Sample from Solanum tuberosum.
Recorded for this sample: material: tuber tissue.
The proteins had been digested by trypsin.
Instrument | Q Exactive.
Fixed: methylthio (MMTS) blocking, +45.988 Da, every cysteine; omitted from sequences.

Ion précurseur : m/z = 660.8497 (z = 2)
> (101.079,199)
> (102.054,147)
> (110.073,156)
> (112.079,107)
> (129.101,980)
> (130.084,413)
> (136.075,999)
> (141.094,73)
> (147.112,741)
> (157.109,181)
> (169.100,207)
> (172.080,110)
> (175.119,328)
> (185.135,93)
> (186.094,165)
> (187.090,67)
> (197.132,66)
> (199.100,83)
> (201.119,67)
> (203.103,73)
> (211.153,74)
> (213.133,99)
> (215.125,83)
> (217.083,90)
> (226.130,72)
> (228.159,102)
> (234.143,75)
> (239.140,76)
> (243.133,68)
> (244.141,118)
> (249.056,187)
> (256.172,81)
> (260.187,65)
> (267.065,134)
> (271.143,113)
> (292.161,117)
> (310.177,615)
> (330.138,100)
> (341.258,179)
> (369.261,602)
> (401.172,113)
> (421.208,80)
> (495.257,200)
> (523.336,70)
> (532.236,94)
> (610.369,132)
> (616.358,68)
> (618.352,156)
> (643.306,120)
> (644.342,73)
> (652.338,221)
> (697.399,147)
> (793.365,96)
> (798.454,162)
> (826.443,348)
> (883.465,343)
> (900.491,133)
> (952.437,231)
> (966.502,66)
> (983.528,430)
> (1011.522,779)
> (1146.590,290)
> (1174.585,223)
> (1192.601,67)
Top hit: RVLPGSSEGQYK (0.99)
Molecular formula: C57H93N17O19
Error: +1.1 ppm
Bond coverage: 8 of 11
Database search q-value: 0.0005
Measured neutral mass: 1319.685 Da
Order not shown by the fragments: R1-L3, P4-G5
What each peak is: 102.054 = immonium E | 129.101 = y1-H2O | 136.075 = immonium Y | 147.112 = y1 | 217.083 = int. SE | 310.177 = y2 | 369.261 = b3 | 421.208 = y3-NH3 | 495.257 = y4 | 523.336 = b5 | 610.369 = b6 | 652.338 = precursor-NH3²⁺ | 697.399 = b7 | 826.443 = b8 | 883.465 = b9 | 952.437 = y9 | 983.528 = a10 | 1011.522 = b10 | 1146.590 = y11-H2O | 1174.585 = b11